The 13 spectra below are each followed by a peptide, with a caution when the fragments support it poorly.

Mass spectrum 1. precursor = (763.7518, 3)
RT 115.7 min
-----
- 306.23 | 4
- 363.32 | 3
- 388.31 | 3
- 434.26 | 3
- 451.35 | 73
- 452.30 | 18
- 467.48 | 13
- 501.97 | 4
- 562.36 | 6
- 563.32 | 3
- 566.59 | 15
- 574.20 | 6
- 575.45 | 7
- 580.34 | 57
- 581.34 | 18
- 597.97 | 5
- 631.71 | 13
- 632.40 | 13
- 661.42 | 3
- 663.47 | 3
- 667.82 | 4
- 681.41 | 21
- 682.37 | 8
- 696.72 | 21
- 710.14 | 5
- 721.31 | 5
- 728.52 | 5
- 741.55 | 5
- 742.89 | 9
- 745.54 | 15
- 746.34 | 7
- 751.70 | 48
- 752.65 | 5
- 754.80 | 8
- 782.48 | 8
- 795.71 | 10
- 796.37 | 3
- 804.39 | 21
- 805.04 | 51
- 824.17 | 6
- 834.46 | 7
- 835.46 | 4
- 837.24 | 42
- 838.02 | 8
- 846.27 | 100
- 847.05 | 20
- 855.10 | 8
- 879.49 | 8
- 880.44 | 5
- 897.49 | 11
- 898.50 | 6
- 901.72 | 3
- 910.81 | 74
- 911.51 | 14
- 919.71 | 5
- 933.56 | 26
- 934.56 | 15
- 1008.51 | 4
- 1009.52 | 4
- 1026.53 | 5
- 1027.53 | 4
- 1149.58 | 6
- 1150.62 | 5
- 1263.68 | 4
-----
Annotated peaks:
y1 451.35
y2 580.34
y3 681.41
y4 782.48
y5 897.49
y6 1026.53
b4 721.31
b5 834.46
b6 933.56
b6²⁺ 467.48
b8 1149.58
b8²⁺ 575.45
b9²⁺ 631.71
b10²⁺ 696.72
b12²⁺ 804.39
b13²⁺ 855.10
y2-H2O 562.36
y3-H2O 663.47
y5-H2O 879.49
y6-H2O 1008.51
b8-H2O²⁺ 566.59
b12-H2O²⁺ 795.71
b13-H2O²⁺ 846.27
y1 iso1 452.30
y2 iso1 581.34
y3 iso1 682.37
b5 iso1 835.46
y5 iso1 898.50
b6 iso1 934.56
b8 iso1 1150.62
Candidates, best first:
  [TMTpro]-ESSLLVSELEDTTEK[TMTpro] with an M+1 precursor [almost certain, 99%]
Modified residues: a TMTpro tag on the N-terminus and a TMTpro tag on K15; Elemental formula: C86[13C]14H168N18[15N]4O37; Bonds covered: 10 of 14; Protein: Kinesin-like protein KIF14 (KIF14, Q15058); Residues: 99-113; Measured neutral mass: 2288.234 Da (M+1 peak)

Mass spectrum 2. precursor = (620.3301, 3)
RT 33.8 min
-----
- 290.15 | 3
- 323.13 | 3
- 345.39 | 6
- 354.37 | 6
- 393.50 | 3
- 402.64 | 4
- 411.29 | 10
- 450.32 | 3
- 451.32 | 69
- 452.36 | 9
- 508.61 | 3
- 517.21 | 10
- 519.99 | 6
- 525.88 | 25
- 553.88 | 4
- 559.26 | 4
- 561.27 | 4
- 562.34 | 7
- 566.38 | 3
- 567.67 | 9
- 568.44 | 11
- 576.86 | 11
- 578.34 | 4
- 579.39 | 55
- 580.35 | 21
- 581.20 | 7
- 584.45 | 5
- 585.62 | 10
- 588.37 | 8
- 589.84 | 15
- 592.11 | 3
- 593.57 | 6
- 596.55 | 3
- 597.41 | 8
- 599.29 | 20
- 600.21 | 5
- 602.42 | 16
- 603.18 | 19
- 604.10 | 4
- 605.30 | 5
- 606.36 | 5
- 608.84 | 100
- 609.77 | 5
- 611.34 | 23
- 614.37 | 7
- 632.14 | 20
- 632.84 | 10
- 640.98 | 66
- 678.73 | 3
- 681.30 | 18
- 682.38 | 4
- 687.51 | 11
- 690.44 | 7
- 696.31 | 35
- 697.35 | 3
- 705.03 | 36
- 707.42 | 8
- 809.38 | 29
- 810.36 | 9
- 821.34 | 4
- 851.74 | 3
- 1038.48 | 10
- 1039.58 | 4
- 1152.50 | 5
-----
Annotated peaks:
y1 451.32
y2 579.39
y2²⁺ 290.15
y3 707.42
y4²⁺ 411.29
y6²⁺ 525.88
y7²⁺ 589.84
b4 681.30
b5 809.38
b7 1038.48
b8 1152.50
b8²⁺ 576.86
b9²⁺ 640.98
b10²⁺ 705.03
y3-NH3 690.44
b8-H2O²⁺ 567.67
b10-H2O²⁺ 696.31
y1 iso1 452.36
b4 iso1 682.38
b5 iso1 810.36
b7 iso1 1039.58
Candidates, best first:
  [TMTpro]-SSTTQNN[Deamidated]NQQK[TMTpro] [about even, 55%]
  [TMTpro]-SSTTQN[Deamidated]NNQQK[TMTpro] [about even, 40%]
These differ only in where the modification sits.
Protein: CCR4-NOT transcription complex subunit 2 (CNOT2, Q9NZN8); Residues: 322-332; Measured neutral mass: 1857.968 Da

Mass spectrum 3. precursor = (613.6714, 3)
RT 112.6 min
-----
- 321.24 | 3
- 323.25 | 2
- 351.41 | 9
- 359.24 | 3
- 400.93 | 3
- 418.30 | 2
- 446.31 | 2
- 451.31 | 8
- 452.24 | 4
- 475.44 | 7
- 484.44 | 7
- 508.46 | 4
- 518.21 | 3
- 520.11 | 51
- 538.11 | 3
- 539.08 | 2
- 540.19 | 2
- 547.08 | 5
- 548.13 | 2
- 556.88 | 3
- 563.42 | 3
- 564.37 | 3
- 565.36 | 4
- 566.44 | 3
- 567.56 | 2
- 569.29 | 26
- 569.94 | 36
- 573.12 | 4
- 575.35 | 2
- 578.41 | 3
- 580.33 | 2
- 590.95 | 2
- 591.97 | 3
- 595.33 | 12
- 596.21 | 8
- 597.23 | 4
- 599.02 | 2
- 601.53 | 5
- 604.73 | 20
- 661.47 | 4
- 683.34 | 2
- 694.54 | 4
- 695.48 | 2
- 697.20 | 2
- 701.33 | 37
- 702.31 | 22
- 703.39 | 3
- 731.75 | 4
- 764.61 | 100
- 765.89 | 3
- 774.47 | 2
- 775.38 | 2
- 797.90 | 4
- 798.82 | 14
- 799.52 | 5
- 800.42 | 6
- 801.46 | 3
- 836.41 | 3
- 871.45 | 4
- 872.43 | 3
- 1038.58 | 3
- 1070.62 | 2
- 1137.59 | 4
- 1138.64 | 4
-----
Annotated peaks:
y3 359.24
y4 446.31
y7 701.33
y7²⁺ 351.41
y8 800.42
y9 871.45
b1 418.30
b7 1038.58
b7²⁺ 520.11
b8 1137.59
b8²⁺ 569.29
b5-H2O 836.41
y7 iso1 702.31
y8 iso1 801.46
y9 iso1 872.43
Candidates, best first:
  [TMTpro]-IDFSSIAVPGTSSPR with an M+1 precursor [almost certain, 99%]
Modified residues: a TMTpro tag on the N-terminus; Elemental formula: C75[13C]7H133N19[15N]2O26; Bonds covered: 6 of 14; Protein: Protein DDI1 homolog 2 (DDI2, Q5TDH0); Residues: 94-108; Measured neutral mass: 1837.992 Da (M+1 peak)

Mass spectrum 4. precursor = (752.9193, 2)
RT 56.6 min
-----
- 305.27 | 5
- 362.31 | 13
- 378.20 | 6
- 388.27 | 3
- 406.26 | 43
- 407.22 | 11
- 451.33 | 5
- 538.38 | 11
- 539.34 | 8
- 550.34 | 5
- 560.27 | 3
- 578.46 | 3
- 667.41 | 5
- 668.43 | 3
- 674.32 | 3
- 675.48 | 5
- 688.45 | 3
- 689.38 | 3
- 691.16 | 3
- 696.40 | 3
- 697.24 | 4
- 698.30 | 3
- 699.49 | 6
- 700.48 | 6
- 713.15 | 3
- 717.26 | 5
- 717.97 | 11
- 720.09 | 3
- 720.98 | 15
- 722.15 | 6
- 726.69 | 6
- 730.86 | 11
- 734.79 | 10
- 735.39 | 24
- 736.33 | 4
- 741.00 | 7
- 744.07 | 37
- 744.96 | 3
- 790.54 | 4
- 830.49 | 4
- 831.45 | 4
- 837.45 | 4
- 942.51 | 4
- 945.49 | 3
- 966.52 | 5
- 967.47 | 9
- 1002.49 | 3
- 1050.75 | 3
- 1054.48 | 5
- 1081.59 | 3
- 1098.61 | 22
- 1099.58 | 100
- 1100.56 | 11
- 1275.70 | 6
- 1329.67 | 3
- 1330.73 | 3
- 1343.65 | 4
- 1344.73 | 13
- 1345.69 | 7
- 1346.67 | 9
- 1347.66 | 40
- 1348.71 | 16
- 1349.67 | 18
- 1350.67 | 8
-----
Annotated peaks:
y1 451.33
y2 538.38
y3 667.41
y4 830.49
y7 1098.61
b1 406.26
b3 560.27
b4 674.32
b5 837.45
b6 966.52
y7-NH3 1081.59
a1 378.20
b1 iso1 407.22
Candidates, best first:
  [TMTpro]-TPGNYESK[TMTpro] with an M+1 precursor [more likely than not, 80%]
  [TMTpro]-TPGN[Deamidated]YESK[TMTpro] [less likely, 20%]
The extra dalton could be deamidation or an isotope peak.
Protein: Histone-lysine N-methyltransferase, H3 lysine-36 specific (NSD1, Q96L73); Residues: 1396-1403; Measured neutral mass: 1503.824 Da (M+1 peak)

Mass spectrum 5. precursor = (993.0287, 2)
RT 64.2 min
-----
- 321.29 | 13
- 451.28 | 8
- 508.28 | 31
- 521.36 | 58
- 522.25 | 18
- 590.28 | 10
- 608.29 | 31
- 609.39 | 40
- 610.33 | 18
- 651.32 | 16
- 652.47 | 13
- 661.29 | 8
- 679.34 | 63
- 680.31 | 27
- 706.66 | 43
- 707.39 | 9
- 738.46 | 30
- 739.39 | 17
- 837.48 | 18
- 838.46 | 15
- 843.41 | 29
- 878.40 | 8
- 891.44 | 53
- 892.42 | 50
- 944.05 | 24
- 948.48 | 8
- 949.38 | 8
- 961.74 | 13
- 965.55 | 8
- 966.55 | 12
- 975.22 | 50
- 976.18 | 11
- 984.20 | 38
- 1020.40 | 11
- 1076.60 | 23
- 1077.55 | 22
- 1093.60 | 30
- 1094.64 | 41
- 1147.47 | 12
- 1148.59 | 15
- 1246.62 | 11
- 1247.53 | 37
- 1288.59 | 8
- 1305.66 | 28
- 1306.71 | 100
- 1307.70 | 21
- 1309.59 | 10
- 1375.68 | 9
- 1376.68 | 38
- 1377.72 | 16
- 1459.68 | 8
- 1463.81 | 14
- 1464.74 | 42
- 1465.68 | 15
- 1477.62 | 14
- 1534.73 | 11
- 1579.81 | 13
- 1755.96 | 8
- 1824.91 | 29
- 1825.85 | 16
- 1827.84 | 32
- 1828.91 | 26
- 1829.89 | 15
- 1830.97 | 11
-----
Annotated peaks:
y1 451.28
y2 508.28
y3 609.39
y4 738.46
y5 837.48
y6 965.55
y7 1094.64
y9 1306.71
y10 1377.72
y11 1464.74
y12 1579.81
b2 521.36
b3 608.29
b4 679.34
b6 891.44
b7 1020.40
b8 1148.59
b9 1247.53
b10 1376.68
b11 1477.62
b12 1534.73
y6-NH3 948.48
y7-H2O 1076.60
y9-H2O 1288.59
b3-H2O 590.28
b4-H2O 661.29
b11-H2O 1459.68
a4 651.32
precursor-H2O²⁺ 984.20
b2 iso1 522.25
y3 iso1 610.33
b4 iso1 680.31
y4 iso1 739.39
y9 iso1 1307.70
y11 iso1 1465.68
Candidates, best first:
  [TMTpro]-TDSAPDQ[Deamidated]QVETGK[TMTpro] [more likely than not, 65%]
  [TMTpro]-TDSAPDQQ[Deamidated]VETGK[TMTpro] [less likely, 20%]
Protein: Rho GTPase-activating protein 21 (ARHGAP21, Q5T5U3); Residues: 669-681; Measured neutral mass: 1984.043 Da

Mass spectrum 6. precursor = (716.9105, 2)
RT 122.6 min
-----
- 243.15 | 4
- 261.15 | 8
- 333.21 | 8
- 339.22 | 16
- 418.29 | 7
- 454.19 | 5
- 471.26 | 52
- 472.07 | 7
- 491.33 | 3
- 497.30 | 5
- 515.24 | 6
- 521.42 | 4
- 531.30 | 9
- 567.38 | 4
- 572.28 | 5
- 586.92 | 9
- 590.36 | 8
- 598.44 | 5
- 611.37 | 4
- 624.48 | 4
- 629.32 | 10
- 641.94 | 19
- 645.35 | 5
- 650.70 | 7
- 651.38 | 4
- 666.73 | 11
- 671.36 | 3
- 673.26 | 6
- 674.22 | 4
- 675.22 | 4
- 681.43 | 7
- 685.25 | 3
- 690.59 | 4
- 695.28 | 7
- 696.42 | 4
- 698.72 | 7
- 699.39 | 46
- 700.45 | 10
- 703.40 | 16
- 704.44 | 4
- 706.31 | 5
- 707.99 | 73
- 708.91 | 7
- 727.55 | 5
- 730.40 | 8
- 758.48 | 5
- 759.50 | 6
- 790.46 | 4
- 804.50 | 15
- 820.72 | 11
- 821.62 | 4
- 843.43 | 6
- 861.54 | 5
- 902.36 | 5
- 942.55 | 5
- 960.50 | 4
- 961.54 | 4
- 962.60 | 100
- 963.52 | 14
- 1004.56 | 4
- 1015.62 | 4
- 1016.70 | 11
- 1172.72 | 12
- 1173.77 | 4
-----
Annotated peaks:
y2 261.15
y4 471.26
y6 629.32
y7 730.40
y9 942.55
b1 491.33
b2 590.36
b3 703.40
b4 804.50
b5 861.54
b6 962.60
b8 1172.72
y2-H2O 243.15
y4-NH3 454.19
y6-H2O 611.37
precursor-H2O²⁺ 707.99
y4 iso1 472.07
b3 iso1 704.44
b6 iso1 963.52
b8 iso1 1173.77
Candidates, best first:
  [TMTpro]-WVLTGTPIQN [almost certain, 99%]
Modified residues: a TMTpro tag on the N-terminus; Elemental formula: C60[13C]7H106N14[15N]2O18; Bonds covered: 7 of 9; Protein: Helicase-like transcription factor (HLTF, Q14527); Residues: 582-591; Measured neutral mass: 1431.806 Da; Peptide ends: one end was not made by the enzyme

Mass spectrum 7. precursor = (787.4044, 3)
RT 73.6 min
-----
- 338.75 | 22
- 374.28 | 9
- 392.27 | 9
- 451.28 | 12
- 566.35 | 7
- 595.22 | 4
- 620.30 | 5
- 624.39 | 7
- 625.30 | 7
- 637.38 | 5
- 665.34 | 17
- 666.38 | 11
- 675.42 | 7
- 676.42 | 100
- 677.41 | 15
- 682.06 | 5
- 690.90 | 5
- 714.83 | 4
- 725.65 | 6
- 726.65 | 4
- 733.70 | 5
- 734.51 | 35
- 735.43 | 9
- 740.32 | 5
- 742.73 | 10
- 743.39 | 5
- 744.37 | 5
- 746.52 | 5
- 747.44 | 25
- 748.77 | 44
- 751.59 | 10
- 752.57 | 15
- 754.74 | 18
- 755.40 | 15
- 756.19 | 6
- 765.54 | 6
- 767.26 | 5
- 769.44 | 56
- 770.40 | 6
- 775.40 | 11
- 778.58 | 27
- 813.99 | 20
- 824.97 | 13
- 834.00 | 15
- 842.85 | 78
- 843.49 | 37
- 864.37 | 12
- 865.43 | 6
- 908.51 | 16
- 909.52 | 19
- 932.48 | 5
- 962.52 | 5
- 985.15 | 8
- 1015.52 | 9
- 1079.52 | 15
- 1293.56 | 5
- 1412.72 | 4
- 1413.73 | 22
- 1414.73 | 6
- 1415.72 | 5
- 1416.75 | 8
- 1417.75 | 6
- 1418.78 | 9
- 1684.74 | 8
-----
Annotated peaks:
y1 451.28
y3 676.42
y3²⁺ 338.75
y4 747.44
y4²⁺ 374.28
y6 962.52
y9²⁺ 624.39
y10²⁺ 714.83
y12²⁺ 813.99
y13²⁺ 864.37
y16²⁺ 985.15
b1 392.27
b7 932.48
b12²⁺ 743.39
b14 1684.74
b14²⁺ 842.85
b8-H3PO4 1015.52
b10-H2O 1293.56
b11-H2O²⁺ 690.90
b14-H2O²⁺ 834.00
b5 or b12-H2O²⁺ 734.51
precursor-H3PO4³⁺ 754.74
y3 iso1 677.41
Candidates, best first:
  [TMTpro]-SPGSTPTT[Phospho]PTSSQAPQK[TMTpro] [highly likely, 85%]
  [TMTpro]-SPGSTPTTPTS[Phospho]SQAPQK[TMTpro] [less likely, 5%]
These differ only in where the modification sits.
Modified residues: a TMTpro tag on the N-terminus, phosphorylation on T8 and a TMTpro tag on K17; Elemental formula: C85[13C]14H165N22[15N]4O37P; Bonds covered: 10 of 16; Protein: Nuclear pore complex protein Nup214 (NUP214, P35658); Residues: 430-446; Measured neutral mass: 2359.191 Da

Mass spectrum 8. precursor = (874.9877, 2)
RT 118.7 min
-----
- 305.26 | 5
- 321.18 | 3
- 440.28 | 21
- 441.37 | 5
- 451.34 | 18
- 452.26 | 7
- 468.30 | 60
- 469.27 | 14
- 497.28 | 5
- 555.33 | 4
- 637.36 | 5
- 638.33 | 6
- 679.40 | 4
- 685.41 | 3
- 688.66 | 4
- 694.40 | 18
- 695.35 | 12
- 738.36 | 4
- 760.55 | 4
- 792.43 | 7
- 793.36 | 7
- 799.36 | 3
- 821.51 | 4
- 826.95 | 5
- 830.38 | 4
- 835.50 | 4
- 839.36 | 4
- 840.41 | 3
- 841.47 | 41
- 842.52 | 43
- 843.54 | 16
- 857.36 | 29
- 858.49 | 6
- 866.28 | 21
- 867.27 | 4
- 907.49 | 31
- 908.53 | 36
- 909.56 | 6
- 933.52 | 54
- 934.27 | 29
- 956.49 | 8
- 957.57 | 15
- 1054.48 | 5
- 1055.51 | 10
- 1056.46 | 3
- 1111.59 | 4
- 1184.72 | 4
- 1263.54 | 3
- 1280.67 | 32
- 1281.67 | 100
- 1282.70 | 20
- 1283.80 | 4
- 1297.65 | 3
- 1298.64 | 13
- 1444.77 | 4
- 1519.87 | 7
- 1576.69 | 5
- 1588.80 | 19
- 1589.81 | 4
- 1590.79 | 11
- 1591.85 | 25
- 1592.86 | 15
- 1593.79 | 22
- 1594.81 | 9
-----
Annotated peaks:
y1 451.34
y2 637.36
y3 694.40
y4 841.47
y5 956.49
y8 1280.67
b1 468.30
b3 679.40
b4 792.43
b5 907.49
b6 1054.48
b7 1111.59
b8 1297.65
a1 440.28
precursor-NH3²⁺ 866.28
y1 iso1 452.26
b1 iso1 469.27
Candidates, best first:
  [TMTpro]-YPNLDFGWK[TMTpro] with an M+1 precursor [almost certain, 99%]
Modified residues: a TMTpro tag on the N-terminus and a TMTpro tag on K9; Elemental formula: C72[13C]14H124N14[15N]4O20; Bonds covered: 7 of 8; Protein: Endoribonuclease Dicer (DICER1, Q9UPY3); Residues: 1091-1099; Measured neutral mass: 1747.961 Da (M+1 peak)

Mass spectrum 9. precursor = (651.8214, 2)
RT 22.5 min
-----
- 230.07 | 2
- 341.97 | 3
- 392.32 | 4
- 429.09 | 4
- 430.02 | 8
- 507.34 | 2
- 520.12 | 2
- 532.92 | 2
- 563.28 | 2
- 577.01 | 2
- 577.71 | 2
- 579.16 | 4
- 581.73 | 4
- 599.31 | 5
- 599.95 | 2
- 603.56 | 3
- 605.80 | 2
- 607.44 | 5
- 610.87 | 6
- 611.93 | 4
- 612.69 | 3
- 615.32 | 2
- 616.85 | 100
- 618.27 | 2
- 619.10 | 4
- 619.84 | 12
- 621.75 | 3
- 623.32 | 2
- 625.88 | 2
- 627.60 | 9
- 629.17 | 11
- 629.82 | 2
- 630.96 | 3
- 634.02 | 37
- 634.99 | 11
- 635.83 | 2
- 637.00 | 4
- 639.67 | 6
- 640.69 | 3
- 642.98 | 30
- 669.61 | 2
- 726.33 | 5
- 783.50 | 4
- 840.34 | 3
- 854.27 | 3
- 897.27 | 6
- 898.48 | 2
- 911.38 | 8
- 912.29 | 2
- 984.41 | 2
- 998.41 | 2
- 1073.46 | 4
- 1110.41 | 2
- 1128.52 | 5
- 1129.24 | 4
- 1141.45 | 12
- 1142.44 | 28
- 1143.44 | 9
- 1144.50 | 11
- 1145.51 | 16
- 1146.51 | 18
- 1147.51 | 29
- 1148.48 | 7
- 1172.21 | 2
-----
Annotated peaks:
y6 520.12
y10 854.27
y11 911.38
b1 392.32
b4 563.28
b5 726.33
b6 783.50
b7 840.34
b8 897.27
b9 984.41
b11 1128.52
b11-H2O 1110.41
precursor-H2O²⁺ 642.98
y11 iso1 912.29
Candidates, best first:
  [TMTpro]-SGGGYGGGSGSR [highly likely, 90%]
Modified residues: a TMTpro tag on the N-terminus; Elemental formula: C46[13C]7H84N16[15N]2O20; Bonds covered: 9 of 11; Protein: Keratin, type I cytoskeletal 9 (KRT9, P35527); Measured neutral mass: 1301.628 Da; Peptide ends: one end was not made by the enzyme

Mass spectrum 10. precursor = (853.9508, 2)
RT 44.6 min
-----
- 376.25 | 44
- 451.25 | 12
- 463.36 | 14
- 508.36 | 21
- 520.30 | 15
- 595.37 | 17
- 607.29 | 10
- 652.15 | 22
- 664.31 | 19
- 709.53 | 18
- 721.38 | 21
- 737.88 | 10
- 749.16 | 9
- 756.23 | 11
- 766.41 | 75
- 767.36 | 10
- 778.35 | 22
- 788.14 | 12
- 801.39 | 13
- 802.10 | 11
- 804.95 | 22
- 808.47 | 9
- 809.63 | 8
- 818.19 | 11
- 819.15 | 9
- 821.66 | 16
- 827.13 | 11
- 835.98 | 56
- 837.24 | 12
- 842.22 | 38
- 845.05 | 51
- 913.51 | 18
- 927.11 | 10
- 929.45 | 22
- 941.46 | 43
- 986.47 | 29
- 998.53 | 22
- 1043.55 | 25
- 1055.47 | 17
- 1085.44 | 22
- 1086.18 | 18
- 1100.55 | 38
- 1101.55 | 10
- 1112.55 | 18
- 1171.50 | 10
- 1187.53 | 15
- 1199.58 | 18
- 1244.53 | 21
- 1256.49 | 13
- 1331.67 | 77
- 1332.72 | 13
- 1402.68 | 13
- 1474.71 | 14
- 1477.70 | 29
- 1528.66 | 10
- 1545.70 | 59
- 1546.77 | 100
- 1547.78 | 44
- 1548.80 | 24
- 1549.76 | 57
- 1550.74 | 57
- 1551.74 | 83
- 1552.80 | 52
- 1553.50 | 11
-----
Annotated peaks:
y1 451.25
y2 508.36
y3 595.37
y5 709.53
y6 766.41
y7 929.45
y8 986.47
y9 1043.55
y10 1100.55
y11 1187.53
y12 1244.53
y13 1331.67
b1 376.25
b2 463.36
b3 520.30
b4 607.29
b5 664.31
b6 721.38
b7 778.35
b8 941.46
b9 998.53
b10 1055.47
b11 1112.55
b12 1199.58
b13 1256.49
a8 913.51
precursor-H2O²⁺ 845.05
y6 iso1 767.36
y10 iso1 1101.55
y13 iso1 1332.72
Candidates, best first:
  [TMTpro]-ASGSGGGYGGGSGK[TMTpro] [almost certain, 99%]
Modified residues: a TMTpro tag on the N-terminus and a TMTpro tag on K14; Elemental formula: C59[13C]14H117N17[15N]4O25; Bonds covered: 13 of 13; Protein: Keratin, type I cytoskeletal 9 (KRT9, P35527); Residues: 606-619; Measured neutral mass: 1705.887 Da; Peptide ends: one end was not made by the enzyme

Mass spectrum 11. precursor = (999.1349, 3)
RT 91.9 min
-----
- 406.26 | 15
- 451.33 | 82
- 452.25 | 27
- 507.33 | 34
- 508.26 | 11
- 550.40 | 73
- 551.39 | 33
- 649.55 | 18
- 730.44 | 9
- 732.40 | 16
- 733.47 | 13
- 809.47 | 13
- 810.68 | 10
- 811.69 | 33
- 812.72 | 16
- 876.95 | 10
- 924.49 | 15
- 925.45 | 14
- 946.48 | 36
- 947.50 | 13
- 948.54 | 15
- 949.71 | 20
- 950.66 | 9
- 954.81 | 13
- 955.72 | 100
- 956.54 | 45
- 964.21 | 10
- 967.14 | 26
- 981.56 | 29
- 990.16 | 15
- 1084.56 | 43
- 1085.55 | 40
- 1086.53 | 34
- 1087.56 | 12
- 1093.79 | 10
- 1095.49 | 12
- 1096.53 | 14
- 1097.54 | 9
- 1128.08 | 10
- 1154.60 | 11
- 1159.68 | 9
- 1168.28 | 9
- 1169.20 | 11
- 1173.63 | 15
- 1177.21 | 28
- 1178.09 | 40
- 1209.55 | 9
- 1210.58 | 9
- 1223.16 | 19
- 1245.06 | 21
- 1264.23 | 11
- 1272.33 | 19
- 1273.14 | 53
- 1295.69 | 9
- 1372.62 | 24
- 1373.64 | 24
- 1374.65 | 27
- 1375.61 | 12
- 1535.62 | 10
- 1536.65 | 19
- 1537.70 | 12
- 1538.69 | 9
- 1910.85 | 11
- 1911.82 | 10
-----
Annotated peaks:
y1 451.33
y2 550.40
y3 649.55
y4 809.47
y5 924.49
y6 1084.56
y13²⁺ 949.71
b1 406.26
b2 507.33
b4 732.40
b6 948.54
b7 1095.49
b9 1209.55
b10 1372.62
b11 1535.62
b14²⁺ 954.81
y1 iso1 452.25
b2 iso1 508.26
y2 iso1 551.39
b10 iso1 1373.64
Candidates, best first:
  [TMTpro]-TTPQSEM[Oxidation]GGYYC[Carbamidomethyl]NVC[Carbamidomethyl]DC[Carbamidomethyl]VVK[TMTpro] with an M+3 precursor [almost certain, 98%]
Modified residues: a TMTpro tag on the N-terminus, oxidation on M7, carbamidomethylation on C12, carbamidomethylation on C15, carbamidomethylation on C17 and a TMTpro tag on K20; Elemental formula: C113[13C]14H200N28[15N]4O42S4; Bonds covered: 14 of 19; Protein: Zinc finger matrin-type protein 2 (ZMAT2, Q96NC0); Residues: 71-90; Measured neutral mass: 2994.383 Da (M+3 peak)

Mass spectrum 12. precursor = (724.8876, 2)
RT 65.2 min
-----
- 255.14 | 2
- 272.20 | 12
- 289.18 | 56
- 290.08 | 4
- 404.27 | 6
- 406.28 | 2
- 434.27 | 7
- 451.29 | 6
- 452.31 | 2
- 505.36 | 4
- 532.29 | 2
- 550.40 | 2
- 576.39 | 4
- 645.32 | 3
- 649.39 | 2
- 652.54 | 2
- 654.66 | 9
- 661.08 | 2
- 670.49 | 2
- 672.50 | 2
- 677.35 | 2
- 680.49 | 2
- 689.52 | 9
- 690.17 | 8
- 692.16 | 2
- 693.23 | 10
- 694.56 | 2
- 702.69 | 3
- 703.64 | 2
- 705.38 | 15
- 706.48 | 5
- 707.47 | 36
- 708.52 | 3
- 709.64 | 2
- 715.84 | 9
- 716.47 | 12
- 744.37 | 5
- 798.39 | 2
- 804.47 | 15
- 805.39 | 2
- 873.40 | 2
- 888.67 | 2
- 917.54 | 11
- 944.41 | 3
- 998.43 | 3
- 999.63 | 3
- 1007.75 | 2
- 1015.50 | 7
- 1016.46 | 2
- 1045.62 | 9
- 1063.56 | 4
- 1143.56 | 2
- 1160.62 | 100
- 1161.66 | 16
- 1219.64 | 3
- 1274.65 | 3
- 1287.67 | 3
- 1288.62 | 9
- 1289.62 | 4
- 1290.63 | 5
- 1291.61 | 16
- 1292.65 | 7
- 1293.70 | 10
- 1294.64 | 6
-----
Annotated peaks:
y2 289.18
y3 404.27
y4 532.29
y5 645.32
y6 744.37
y8 944.41
y9 1015.50
b1 434.27
b2 505.36
b3 576.39
b4 705.38
b5 804.47
b6 917.54
b7 1045.62
b8 1160.62
b9 1274.65
y2-NH3 272.20
y9-NH3 998.43
b8-NH3 1143.56
a1 406.28
precursor-H2O²⁺ 715.84
b4 iso1 706.48
b5 iso1 805.39
y9 iso1 1016.46
b8 iso1 1161.66
Candidates, best first:
  [TMTpro]-EAAEVLQN[Deamidated]NR [almost certain, 99%]
Modified residues: a TMTpro tag on the N-terminus and deamidation on N8; Elemental formula: C54[13C]7H102N16[15N]2O22; Bonds covered: 9 of 9; Protein: NEDD8-conjugating enzyme Ubc12 (UBE2M, P61081); Residues: 148-157; Measured neutral mass: 1447.761 Da

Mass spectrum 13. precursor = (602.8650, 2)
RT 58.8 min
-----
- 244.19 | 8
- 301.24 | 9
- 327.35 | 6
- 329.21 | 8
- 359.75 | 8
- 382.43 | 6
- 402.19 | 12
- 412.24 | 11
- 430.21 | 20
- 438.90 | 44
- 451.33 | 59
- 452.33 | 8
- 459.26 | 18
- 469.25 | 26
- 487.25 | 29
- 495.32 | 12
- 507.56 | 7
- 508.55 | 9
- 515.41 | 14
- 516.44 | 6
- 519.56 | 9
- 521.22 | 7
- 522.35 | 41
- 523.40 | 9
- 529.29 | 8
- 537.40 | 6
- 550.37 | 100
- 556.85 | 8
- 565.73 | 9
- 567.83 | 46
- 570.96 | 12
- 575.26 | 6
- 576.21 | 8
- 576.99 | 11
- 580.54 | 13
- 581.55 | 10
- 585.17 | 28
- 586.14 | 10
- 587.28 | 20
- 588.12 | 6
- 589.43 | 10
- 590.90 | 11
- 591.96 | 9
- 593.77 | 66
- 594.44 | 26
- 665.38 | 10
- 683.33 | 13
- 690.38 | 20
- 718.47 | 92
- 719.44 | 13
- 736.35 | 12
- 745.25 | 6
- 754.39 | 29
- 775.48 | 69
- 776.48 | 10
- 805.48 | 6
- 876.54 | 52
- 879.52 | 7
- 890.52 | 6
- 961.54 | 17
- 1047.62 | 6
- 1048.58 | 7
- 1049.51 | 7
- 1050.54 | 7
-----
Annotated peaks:
y1 451.33
y2 522.35
y4 718.47
y5 775.48
y6 876.54
y6²⁺ 438.90
y7²⁺ 495.32
b4 329.21
b5 430.21
b6 487.25
b8 683.33
b9 754.39
b5-H2O 412.24
b6-H2O 469.25
b8-H2O 665.38
b9-H2O 736.35
a4 301.24
a5 402.19
a6 459.26
precursor-H2O²⁺ 593.77
y1 iso1 452.33
y2 iso1 523.40
y4 iso1 719.44
y5 iso1 776.48
Candidates, best first:
  GSAITGPVAK[TMTpro] [almost certain, 99%]
Modified residues: a TMTpro tag on K10; Elemental formula: C47[13C]7H94N12[15N]2O16; Bonds covered: 6 of 9; Protein: Large ribosomal subunit protein uL14 (RPL23, P62829); Residues: 114-123; Measured neutral mass: 1203.715 Da

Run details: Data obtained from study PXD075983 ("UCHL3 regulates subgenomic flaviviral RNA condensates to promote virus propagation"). In terms of species, the sample is from Homo sapiens. The study asks which host proteins associate with Zika virus subgenomic flaviviral RNA (sfRNA) during infection. HEK293 cells expressing a BoxB-tagged sfRNA or a control RNA motif together with the BASU biotin ligase were infected with Zika virus or mock-infected, and biotinylated proteins were captured on streptavidin and quantified by isobaric-labelled LC-MS/MS. Sample conditions: strain: HEK293; material: streptavidin pulldown of cell lysate; extract: biotinylated proteins (BASU proximity labelling, streptavidin enrichment); mixed conditions: ZIKV sfRNA-BoxB or control RNA motif, Zika virus or mock infection. The proteins were cleaved with trypsin. Mass spectrometer Q Exactive HF, fragmentation CID. MS2 resolution: low (0.5 m/z tolerance).